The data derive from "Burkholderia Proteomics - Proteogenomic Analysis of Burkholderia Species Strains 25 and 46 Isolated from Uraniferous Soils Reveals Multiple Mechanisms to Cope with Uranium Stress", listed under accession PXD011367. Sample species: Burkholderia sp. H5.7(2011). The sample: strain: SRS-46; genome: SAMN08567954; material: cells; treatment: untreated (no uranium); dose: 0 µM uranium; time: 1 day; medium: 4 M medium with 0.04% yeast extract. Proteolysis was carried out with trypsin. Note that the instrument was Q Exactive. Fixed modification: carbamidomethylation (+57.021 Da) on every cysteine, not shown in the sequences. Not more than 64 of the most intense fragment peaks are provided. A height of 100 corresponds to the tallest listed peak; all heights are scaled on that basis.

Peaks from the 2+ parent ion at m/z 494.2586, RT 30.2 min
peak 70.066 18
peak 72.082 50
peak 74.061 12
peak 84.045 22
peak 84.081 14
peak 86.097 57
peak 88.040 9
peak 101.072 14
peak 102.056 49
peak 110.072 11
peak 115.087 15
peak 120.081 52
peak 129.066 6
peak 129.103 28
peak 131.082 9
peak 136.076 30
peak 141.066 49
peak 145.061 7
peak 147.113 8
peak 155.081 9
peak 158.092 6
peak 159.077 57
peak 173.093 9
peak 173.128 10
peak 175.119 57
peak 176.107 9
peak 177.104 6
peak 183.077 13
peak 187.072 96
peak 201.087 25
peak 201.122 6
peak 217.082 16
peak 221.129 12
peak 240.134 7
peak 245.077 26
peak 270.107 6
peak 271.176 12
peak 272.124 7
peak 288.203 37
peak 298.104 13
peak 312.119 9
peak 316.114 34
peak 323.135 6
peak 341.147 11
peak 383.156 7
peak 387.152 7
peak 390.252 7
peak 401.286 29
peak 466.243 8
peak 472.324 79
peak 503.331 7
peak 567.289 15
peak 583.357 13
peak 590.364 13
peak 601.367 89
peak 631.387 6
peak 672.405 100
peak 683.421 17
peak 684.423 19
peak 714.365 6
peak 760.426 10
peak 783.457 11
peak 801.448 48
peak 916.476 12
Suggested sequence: ADEAEAILR, 0.99
Modified residues: none
Molecular formula: C41H70N12O16
Measured neutral mass: 986.503 Da
Order not fixed by the main ion series: none
Fragment assignments: 175.119 y1, 288.203 y2, 401.286 y3, 472.324 y4, 601.367 y5, 672.405 y6, 801.448 y7, 916.476 y8, 187.072 b2, 316.114 b3, 387.152 b4, 158.092 y1-NH3, 271.176 y2-NH3, 583.357 y5-H2O, 298.104 b3-H2O, 159.077 a2, 173.093 int EA-CO, 183.077 int EA-H2O, 201.087 int EA, 217.082 int DE-CO, 245.077 int DE, 272.124 int AEA, 84.045 immonium E-H2O, 86.097 immonium L/I, 88.040 immonium D, 102.056 immonium E